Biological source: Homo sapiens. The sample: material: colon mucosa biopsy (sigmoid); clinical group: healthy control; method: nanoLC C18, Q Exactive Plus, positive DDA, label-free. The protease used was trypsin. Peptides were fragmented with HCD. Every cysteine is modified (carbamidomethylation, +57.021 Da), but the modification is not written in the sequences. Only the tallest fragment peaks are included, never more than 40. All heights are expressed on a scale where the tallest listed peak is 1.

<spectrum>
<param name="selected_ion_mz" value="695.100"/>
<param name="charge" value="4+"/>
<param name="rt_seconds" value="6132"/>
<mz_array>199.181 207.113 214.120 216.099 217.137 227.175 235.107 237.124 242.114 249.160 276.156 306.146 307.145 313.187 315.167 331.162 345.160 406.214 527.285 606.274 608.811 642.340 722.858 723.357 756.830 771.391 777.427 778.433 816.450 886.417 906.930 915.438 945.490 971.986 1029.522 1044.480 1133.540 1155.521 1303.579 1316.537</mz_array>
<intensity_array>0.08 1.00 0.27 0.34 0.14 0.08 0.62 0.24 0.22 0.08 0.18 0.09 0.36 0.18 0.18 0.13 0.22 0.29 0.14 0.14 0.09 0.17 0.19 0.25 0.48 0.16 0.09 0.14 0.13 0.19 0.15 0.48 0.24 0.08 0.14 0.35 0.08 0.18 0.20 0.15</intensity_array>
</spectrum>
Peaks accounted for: [(307.145, "y(2) +CK"), (406.214, "y(3) +V"), (642.340, "y(5) +HV"), (771.391, "y(6) +E"), (886.417, "y(7) +D"), (1044.480, "y(9) +GT"), (1303.579, "y(11) +MQ"), (915.438, "y(16) 2+"), (971.986, "y(17) 2+ +L"), (235.107, "b(2) +YA"), (306.146, "b(3) +A"), (1155.521, "y(10)-NH3"), (906.930, "y(16)-NH3 2+"), (207.113, "a(2)"), (199.181, "internal LL-CO"), (216.099, "internal SQ"), (227.175, "internal LL"), (313.187, "internal PSK"), (315.167, "internal SQV"), (331.162, "internal SKD"), (527.285, "internal PSKDV")]
Peptide call: YAATSQVLLPSKDVMQGTDEHVVCK isolated at M+1 (good)
Intensity explained: 61%; Source protein: Immunoglobulin heavy constant mu (IGHM, P01871); Protein positions: 65-89; Protein's organism: Homo sapiens; Stretches of unproven order: Y1-A2, T4-L8, P10-V14, M15-Q16, G17-T18, H21-V22, C24-K25